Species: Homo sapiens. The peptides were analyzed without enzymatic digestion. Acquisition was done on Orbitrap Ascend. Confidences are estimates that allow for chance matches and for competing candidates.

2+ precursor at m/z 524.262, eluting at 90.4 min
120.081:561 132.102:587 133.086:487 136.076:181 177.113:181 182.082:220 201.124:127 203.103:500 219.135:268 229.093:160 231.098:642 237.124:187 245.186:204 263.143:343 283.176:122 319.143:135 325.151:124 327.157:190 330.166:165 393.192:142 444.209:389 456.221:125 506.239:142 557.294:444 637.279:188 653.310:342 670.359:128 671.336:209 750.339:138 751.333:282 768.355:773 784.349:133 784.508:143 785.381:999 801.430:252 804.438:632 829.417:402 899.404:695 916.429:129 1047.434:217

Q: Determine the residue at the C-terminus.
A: Leucine or isoleucine, written L/I.

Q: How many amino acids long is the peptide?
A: Its length is 9 residues.

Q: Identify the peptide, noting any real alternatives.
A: TEVNLNNML
Estimated confidence: 99%
Close rivals: none in contention

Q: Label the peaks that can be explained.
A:
y1 132.102
a2 203.103
int(NN) 229.093
b2 231.098
y2 263.143
b3 330.166
b4 444.209
int(NLNN) 456.221
b5 557.294
b6 671.336
b7-NH3 768.355
b7 785.381
b8 916.429

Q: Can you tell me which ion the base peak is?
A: The peak at m/z 785.381 is the ion b7, which here means the first 7 residues (TEVNLNN), charge 1+.

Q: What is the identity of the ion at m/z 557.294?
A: m/z 557.294 is identified as b5, representing the first 5 residues (TEVNL), charge 1+.

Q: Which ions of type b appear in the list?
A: b2, b3, b4, b5, b6, b7 and b8.

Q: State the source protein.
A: Transmembrane protein 164 (TMEM164, Q5U3C3), residues 231 to 239.